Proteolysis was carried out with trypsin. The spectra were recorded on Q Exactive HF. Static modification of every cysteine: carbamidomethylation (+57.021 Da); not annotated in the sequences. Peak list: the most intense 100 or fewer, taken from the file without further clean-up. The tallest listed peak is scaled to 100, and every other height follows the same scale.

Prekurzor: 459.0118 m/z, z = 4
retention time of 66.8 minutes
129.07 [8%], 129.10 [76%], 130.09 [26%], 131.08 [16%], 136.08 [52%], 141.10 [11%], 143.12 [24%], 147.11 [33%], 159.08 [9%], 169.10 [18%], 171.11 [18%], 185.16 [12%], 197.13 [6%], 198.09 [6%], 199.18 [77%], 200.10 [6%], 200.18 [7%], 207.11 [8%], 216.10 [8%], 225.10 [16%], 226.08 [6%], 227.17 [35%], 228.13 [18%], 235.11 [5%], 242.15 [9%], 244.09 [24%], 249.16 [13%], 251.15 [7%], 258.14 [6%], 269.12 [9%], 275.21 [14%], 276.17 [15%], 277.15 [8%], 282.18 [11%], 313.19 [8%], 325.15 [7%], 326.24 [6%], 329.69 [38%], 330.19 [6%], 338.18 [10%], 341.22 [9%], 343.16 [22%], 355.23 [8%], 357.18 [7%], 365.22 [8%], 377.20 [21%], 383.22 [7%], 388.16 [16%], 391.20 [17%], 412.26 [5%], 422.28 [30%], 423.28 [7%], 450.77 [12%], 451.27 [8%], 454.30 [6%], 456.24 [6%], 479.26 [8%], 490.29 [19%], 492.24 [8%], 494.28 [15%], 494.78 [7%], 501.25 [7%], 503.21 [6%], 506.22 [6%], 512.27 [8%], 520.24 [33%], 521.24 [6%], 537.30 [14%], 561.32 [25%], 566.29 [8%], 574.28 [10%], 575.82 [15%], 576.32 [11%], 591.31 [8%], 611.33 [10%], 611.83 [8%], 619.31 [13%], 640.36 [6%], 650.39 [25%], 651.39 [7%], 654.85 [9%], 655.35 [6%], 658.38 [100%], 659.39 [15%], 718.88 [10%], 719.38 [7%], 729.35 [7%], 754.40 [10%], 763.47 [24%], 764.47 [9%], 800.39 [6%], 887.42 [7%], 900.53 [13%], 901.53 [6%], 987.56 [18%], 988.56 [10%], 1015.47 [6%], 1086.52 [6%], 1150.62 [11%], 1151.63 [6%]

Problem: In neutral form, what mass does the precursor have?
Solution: Evaluating 4 × (m/z − 1.00728) gives 1832.018 Da.

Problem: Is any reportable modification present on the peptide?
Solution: Modifications to report: none.

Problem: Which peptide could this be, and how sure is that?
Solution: LIVAGASAYSHIIDFKK
Confidence: 99%

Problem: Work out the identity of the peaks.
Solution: y1-H2O at 129.10, y1-NH3 at 130.09, Y immonium at 136.08, y1 at 147.11, internal-GAS-H2O at 198.09, a2 at 199.18, internal-AGA at 200.10, a2 isotope at 200.18, internal-GAS at 216.10, b2 at 227.17, internal-VAG at 228.13, y2 at 275.21, b3 at 326.24, internal-SHI at 338.18, internal-IVAG at 341.22, internal-YSH at 388.16, y3 at 422.28, y3 isotope at 423.28, y7²⁺ at 450.77, internal-SHII at 451.27, b5 at 454.30, internal-HIID at 479.26, y8²⁺ at 494.28, y8²⁺ isotope at 494.78, internal-YSHI at 501.25, y4 at 537.30, y9²⁺ at 575.82, y9²⁺ isotope at 576.32, y10²⁺ at 611.33, y10²⁺ isotope at 611.83, y5 at 650.39, y5 isotope at 651.39, y11²⁺ at 654.85, y11²⁺ isotope at 655.35, y13²⁺ at 718.88, y13²⁺ isotope at 719.38, y14²⁺ at 754.40, y6 at 763.47, y6 isotope at 764.47, y7 at 900.53, y8 at 987.56, y8 isotope at 988.56, y9 at 1150.62, y9 isotope at 1151.63
Probable co-eluting peptide: YLNEVVPALTEK (3+), giving b2 at 277.15, y3 at 377.20, b3 at 391.20, y4 at 490.29, b4 at 520.24, y5 at 561.32, b5 at 619.31, y6 at 658.38